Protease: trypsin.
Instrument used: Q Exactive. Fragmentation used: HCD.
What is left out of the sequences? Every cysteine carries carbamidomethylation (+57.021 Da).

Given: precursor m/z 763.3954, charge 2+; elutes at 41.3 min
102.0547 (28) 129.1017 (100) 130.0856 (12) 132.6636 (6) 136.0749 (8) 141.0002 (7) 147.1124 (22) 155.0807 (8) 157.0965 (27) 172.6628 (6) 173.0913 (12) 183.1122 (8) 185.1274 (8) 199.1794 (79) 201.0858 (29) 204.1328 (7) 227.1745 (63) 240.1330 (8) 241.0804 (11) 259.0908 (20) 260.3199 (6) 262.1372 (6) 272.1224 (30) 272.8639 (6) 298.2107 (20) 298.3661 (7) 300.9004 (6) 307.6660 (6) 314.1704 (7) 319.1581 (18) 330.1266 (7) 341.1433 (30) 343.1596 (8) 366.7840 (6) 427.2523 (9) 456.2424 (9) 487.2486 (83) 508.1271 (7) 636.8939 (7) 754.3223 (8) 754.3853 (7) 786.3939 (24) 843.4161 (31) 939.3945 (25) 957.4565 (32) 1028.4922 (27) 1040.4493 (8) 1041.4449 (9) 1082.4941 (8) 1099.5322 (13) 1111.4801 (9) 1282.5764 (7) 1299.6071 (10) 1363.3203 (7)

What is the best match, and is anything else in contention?
#1 IIAEAANGPTTPAGDK, very high, 99%

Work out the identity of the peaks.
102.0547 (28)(imm E) 129.1017 (100)(y_1-H2O) 130.0856 (12)(y_1-NH3) 132.6636 (6)(unassigned) 136.0749 (8)(unassigned) 141.0002 (7)(unassigned) 147.1124 (22)(y_1) 155.0807 (8)(GP internal) 157.0965 (27)(unassigned) 172.6628 (6)(unassigned) 173.0913 (12)(AE-CO internal) 183.1122 (8)(unassigned) 185.1274 (8)(IA internal) 199.1794 (79)(a_2) 201.0858 (29)(AE internal) 204.1328 (7)(unassigned) 227.1745 (63)(b_2) 240.1330 (8)(unassigned) 241.0804 (11)(unassigned) 259.0908 (20)(unassigned) 260.3199 (6)(unassigned) 262.1372 (6)(y_2) 272.1224 (30)(AEA internal) 272.8639 (6)(unassigned) 298.2107 (20)(b_3) 298.3661 (7)(unassigned) 300.9004 (6)(unassigned) 307.6660 (6)(unassigned) 314.1704 (7)(IAE internal) 319.1581 (18)(y_3) 330.1266 (7)(unassigned) 341.1433 (30)(PAGD internal) 343.1596 (8)(AEAA internal) 366.7840 (6)(unassigned) 427.2523 (9)(b_4) 456.2424 (9)(unassigned) 487.2486 (83)(y_5) 508.1271 (7)(unassigned) 636.8939 (7)(unassigned) 754.3223 (8)(unassigned) 754.3853 (7)(precursor-H2O²⁺) 786.3939 (24)(y_8) 843.4161 (31)(y_9) 939.3945 (25)(unassigned) 957.4565 (32)(y_10) 1028.4922 (27)(y_11) 1040.4493 (8)(unassigned) 1041.4449 (9)(unassigned) 1082.4941 (8)(y_12-NH3) 1099.5322 (13)(y_12) 1111.4801 (9)(unassigned) 1282.5764 (7)(y_14-NH3) 1299.6071 (10)(y_14) 1363.3203 (7)(unassigned)

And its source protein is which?
glutamate dehydrogenase [NAD(P)(+)] (bma-gdh-1.1, A0A0K0JSW1), residues 387 to 402.